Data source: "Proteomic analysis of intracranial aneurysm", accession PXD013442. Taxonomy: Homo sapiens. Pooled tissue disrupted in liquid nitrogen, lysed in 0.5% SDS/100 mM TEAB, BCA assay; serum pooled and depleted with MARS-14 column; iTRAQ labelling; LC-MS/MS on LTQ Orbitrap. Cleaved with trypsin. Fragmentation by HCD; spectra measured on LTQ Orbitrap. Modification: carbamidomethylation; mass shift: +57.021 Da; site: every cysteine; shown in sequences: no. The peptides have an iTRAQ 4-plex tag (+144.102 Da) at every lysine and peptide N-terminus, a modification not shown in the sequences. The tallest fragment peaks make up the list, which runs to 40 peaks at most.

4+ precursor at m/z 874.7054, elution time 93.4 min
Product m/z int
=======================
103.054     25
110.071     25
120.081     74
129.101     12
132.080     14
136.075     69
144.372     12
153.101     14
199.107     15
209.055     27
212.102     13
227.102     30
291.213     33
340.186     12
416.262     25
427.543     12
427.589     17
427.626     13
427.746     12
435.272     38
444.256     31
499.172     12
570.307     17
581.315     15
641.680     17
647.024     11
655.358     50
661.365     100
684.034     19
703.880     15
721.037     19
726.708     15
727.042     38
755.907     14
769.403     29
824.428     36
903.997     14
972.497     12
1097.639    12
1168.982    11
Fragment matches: 435.272: y3 +LFR, 661.365: y5 +PE, 824.428: y6 +Y, 972.497: y23³⁺, 444.256: b3 +EGI, 581.315: b4 +H, 655.358: b9²⁺, 703.880: b10²⁺ +P, 769.403: b11²⁺ +M, 903.997: b14²⁺ +IGV, 726.708: b17³⁺ +NQE, 416.262: a3, 199.107: int(EP-CO), 227.102: int(EP), 340.186: int(PEL), 110.071: H immonium, 120.081: F immonium, 136.075: Y immonium, 727.042: b17³⁺ iso1
Call: EGIHAQQKEPMIGVNQELAYFYPELFR, 0.90
PTMs: only the fixed ones | Molecular formula: C155[13C]6H243N39[15N]2O44S | Calculated monoisotopic mass: 3494.7900 Da | Precursor error: +0.7 ppm | Intensity explained: 66% | Cleavages seen: 10 of 26 | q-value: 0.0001 | From protein: Alpha-S1-casein (CSN1S1, P02662) | Residues: 140-166 | Observed mass: 3494.792 Da